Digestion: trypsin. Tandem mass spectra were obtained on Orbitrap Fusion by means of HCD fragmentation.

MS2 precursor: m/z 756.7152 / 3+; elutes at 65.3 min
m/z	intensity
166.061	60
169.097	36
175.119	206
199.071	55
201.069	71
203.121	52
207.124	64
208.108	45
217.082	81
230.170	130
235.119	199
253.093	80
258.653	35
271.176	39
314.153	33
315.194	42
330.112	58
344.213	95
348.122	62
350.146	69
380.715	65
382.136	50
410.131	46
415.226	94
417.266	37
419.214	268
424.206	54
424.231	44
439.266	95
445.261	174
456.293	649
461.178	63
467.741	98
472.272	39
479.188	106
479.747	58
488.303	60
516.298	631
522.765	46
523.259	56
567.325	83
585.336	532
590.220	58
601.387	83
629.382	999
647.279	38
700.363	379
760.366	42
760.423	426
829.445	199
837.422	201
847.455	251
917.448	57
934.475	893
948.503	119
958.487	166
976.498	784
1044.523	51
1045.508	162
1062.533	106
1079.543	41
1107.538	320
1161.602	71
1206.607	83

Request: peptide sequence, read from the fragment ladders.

The neutral mass calculated from the precursor m/z 756.7152 and charge 3+ is 2267.124 Da.

y series | from C-terminus | start H2O + H+ (19.018):
y1 175.119: +156.101 = R
y? 456.293: +281.174 = unidentified residues
y? 585.336: +129.043 = E
y? 700.363: +115.027 = D
y? 837.422: +137.059 = H
y? 934.475: +97.053 = P
y? 1062.533: +128.058 = Q
y? 1161.602: +99.069 = V
What remains between the final y ion and the whole peptide (MH+)? 1106.53 = unidentified residues

For the b series, read from the N-terminus and start from a proton (1.007):
b1 344.213: +343.206 = N with the terminal +229.16
b2 445.261: +101.048 = T
b3 516.298: +71.037 = A
b4 629.382: +113.084 = L/I
b5 760.423: +131.041 = M
b6 847.455: +87.032 = S
b7 976.498: +129.043 = E
b8 1107.538: +131.040 = M
b9 1206.607: +99.069 = V

The steps fix [+229.1629]-NTALMSEMVQPHDE<281.174>R, where a mass stands for residues that they leave open. Mass does not tell L from I, so L stands for either.

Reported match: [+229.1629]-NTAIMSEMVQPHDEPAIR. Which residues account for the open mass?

The gap of 281.174 is PAI, calculated 281.174.
Calculated mass 2267.124 Da; observed 2267.124 Da.

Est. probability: 0.99
Annotation: 629.382 -> b4, 934.475 -> y8, 976.498 -> b7, 456.293 -> y4, 516.298 -> b3, 585.336 -> y5, 760.423 -> b5, 700.363 -> y6, 1107.538 -> b8, 419.214 -> y7 2+, 847.455 -> b6, 175.119 -> y1, 837.422 -> y7, 235.119 -> int(PH), 829.445 -> b6-H2O, 445.261 -> b2, 958.487 -> b7-H2O, 1045.508 -> y9-NH3, 230.170 -> cleaved tag, 948.503 -> a7, 1062.533 -> y9, 479.188 -> int(PHDE), 467.741 -> y8 2+, 344.213 -> b1, 439.266 -> y4-NH3, 601.387 -> a4, 567.325 -> y5-H2O, 1206.607 -> b9, 217.082 -> int(SE), 253.093 -> int(HD), 1161.602 -> y10, 350.146 -> int(PHD), 207.124 -> int(PH-CO), 348.122 -> int(MSE), 488.303 -> a3, 330.112 -> int(MSE-H2O), 917.448 -> y8-NH3, 523.259 -> y9-NH3 2+, 199.071 -> int(SE-H2O), 1044.523 -> y9-H2O, 382.136 -> int(HDE), 522.765 -> y9-H2O 2+, 1079.543 -> a8, 271.176 -> y2-NH3, 647.279 -> int(PHDEPA), 417.266 -> a2, 169.097 -> int(PA)